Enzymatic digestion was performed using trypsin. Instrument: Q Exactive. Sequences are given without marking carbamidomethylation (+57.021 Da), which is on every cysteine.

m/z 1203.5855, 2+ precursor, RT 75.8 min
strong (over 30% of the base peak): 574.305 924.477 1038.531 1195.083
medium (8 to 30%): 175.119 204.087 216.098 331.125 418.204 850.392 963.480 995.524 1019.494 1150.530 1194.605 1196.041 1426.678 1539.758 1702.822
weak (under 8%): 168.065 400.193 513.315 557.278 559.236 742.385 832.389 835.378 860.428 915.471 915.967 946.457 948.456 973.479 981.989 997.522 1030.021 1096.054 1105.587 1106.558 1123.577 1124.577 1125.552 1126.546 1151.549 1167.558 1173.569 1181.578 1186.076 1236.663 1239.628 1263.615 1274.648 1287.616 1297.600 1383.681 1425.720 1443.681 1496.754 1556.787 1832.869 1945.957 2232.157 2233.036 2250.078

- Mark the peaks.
  175.119 -> y1 +R, 418.204 -> y3 +NE, 574.305 -> y4 +R, 1167.558 -> y9, 1556.787 -> y12 +IYL, 860.428 -> y13^2+ +Y, 924.477 -> y14^2+ +K, 981.989 -> y15^2+ +D, 1038.531 -> y16^2+ +I, 1096.054 -> y17^2+ +D, 216.098 -> b2 +NT, 331.125 -> b3 +D, 559.236 -> b5 +ID, 850.392 -> b7 +KY, 963.480 -> b8 +I, 1126.546 -> b9 +Y, 1239.628 -> b10 +L, 1832.869 -> b15, 400.193 -> y3-18, 557.278 -> y4-17, 948.456 -> y7-17, 1019.494 -> y8-17, 1150.530 -> y9-17, 1263.615 -> y10-17, 1426.678 -> y11-17, 1539.758 -> y12-17, 1702.822 -> y13-17, 915.471 -> y14-18^2+, 915.967 -> y14-17^2+, 1945.957 -> y15-17, 973.479 -> y15-17^2+, 1030.021 -> y16-17^2+, 832.389 -> b7-18, 946.457 -> b8-17, 1195.083 -> precursor-17^2+

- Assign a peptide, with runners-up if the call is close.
  NTDIDKYIYLMALYDRNER
Assignment confidence: very likely, 90%

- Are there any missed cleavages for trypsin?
  2 altogether: after K6 and R16.